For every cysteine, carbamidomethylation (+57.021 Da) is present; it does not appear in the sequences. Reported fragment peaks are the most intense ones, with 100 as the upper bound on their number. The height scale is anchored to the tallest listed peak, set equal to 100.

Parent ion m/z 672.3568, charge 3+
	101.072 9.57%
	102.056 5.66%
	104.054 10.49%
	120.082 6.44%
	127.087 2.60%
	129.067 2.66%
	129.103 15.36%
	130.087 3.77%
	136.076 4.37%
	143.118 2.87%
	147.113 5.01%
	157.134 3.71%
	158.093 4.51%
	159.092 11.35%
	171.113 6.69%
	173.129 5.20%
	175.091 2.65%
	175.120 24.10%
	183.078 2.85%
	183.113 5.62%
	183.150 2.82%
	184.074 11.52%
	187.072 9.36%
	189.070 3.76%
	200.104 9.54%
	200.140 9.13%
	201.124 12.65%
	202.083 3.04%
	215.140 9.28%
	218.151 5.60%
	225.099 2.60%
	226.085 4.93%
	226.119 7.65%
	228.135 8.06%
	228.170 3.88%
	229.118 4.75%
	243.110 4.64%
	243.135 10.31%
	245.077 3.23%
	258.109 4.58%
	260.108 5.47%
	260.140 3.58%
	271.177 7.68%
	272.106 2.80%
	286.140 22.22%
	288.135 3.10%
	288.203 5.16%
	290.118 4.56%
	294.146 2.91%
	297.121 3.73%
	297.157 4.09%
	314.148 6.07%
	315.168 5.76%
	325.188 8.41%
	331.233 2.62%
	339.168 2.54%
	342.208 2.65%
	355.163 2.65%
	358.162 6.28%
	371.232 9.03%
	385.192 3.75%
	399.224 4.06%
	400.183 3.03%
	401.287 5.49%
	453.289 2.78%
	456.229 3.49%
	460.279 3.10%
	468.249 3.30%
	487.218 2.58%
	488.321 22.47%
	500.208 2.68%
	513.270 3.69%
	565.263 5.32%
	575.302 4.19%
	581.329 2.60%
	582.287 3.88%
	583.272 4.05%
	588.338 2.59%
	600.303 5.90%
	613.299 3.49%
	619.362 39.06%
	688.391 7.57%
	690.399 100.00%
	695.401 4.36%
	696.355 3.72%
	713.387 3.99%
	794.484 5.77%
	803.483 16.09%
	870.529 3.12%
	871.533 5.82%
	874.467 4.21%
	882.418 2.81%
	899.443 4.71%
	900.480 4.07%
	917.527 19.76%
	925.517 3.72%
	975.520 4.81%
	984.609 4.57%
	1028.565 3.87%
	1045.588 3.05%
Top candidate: LGDINSLGEAQNIAMSLLR
How sure: 99%
Mods: none
Explained intensity: 66%
Precursor neutral mass: 2014.049 Da
Order not shown by the fragments: L1-G2, G8-E9
Fragment annotation: [(101.072, "immonium Q"), (102.056, "immonium E"), (104.054, "immonium M"), (143.118, "a2"), (158.093, "y1-NH3"), (171.113, "b2"), (173.129, "int SL-CO"), (175.120, "y1"), (183.113, "int SL-H2O"), (184.074, "int NS-H2O"), (187.072, "int GE"), (200.104, "int AQ"), (200.140, "int IN-CO"), (201.124, "int SL"), (202.083, "int NS"), (228.135, "int IN"), (229.118, "int DI"), (243.110, "int QN"), (258.109, "int GEA"), (271.177, "y2-NH3"), (272.106, "int AMS-H2O"), (286.140, "b3"), (288.203, "y2"), (290.118, "int AMS"), (297.157, "int INS-H2O"), (314.148, "int AQN"), (315.168, "int INS"), (371.232, "a4"), (399.224, "b4"), (400.183, "int GDIN"), (401.287, "y3"), (488.321, "y4"), (513.270, "b5"), (582.287, "b6-H2O"), (583.272, "b6-NH3"), (600.303, "b6"), (619.362, "y5"), (690.399, "y6"), (696.355, "b7-NH3"), (713.387, "b7"), (803.483, "y7"), (882.418, "b9-NH3"), (899.443, "b9"), (917.527, "y8"), (1028.565, "y9-NH3"), (1045.588, "y9")]

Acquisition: The sample derives from Neurospora crassa. Conditions of this sample: strain: FGSC 2489; genotype: wild type; medium: Vogel's salts, pre-grown on 2% sucrose; treatment: D-xylose; dose: 2 mM; time: 2 minute. Proteins were proteolysed with trypsin. The peptides were measured on Q Exactive.